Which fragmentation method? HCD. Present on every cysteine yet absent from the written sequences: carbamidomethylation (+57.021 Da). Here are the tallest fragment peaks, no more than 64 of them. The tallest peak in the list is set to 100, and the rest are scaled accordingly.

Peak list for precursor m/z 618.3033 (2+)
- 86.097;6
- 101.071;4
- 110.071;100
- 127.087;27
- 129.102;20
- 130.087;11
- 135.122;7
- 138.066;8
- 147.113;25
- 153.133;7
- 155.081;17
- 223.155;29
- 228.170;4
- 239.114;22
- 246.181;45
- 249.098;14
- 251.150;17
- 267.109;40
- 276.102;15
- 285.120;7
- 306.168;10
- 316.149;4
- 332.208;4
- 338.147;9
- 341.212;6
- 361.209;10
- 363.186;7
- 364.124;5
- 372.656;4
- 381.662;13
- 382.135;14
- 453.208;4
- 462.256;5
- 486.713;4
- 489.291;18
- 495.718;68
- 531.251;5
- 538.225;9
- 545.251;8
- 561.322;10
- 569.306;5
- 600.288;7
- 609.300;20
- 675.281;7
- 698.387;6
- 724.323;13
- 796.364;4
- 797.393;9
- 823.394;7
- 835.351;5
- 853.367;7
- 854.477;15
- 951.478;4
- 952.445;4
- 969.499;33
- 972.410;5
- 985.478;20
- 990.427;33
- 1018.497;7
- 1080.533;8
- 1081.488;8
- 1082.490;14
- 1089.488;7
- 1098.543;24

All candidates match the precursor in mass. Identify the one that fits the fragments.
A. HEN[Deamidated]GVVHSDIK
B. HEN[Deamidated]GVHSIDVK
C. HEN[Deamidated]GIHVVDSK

B
Matched ions (b and y): 11 for A, 18 for B and 8 for C.

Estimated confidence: 99%
Explained peaks: y1 = 147.113 | y2 = 246.181 | y3 = 361.209 | y5 = 561.322 | y6 = 698.387 | y8 = 854.477 | y9 = 969.499 | y10 = 1098.543 | b2 = 267.109 | b3 = 382.135 | b5 = 538.225 | b6 = 675.281 | b6(2+) = 338.147 | b7(2+) = 381.662 | b9 = 990.427 | b9(2+) = 495.718 | b10 = 1089.488 | b10(2+) = 545.251 | y1-18 = 129.102 | y1-17 = 130.087 | y2-18 = 228.170 | y10-18 = 1080.533 | b2-18 = 249.098 | b3-18 = 364.124 | b7-18(2+) = 372.656 | b9-18 = 972.410 | b9-18(2+) = 486.713 | a2 = 239.114 | precursor-18(2+) = 609.300 | SID internal = 316.149 | HSID internal = 453.208 | immonium L/I = 86.097 | immonium H = 110.071